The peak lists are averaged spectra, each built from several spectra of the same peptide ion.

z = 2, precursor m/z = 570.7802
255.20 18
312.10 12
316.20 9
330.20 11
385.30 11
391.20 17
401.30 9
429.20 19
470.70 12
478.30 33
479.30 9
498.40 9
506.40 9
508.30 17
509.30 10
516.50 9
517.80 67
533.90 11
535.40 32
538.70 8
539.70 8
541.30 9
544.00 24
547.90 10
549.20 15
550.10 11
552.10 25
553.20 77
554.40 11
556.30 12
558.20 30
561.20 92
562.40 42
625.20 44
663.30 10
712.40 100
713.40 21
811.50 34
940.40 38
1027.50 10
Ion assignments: 391.20 (y3), 478.30 (y4), 625.20 (y5), 712.40 (y6), 811.50 (y7), 940.40 (y8), 470.70 (y8^2), 1027.50 (y9), 330.20 (b3), 429.20 (b4), 663.30 (b6), 312.10 (b3-H2O), 498.40 (b5-H2O), 401.30 (a4), 479.30 (y4 isotope), 713.40 (y6 isotope)
Matches:
- ISEVSFSSER (0.99)
PTMs: none
Chemical formula: C48H77N13O19
Calculated monoisotopic mass: 1139.5459 Da
Share of listed intensity explained: 41%
Protein: Calcium-transporting ATPase 1 (pmr1, O59868)
Position in protein: 428-437
Residues whose order the peaks leave open: S8-R10

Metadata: The sample material stems from Schizosaccharomyces pombe. Fragmented using CID. Low-resolution MS/MS; allow 0.5 m/z on fragment masses.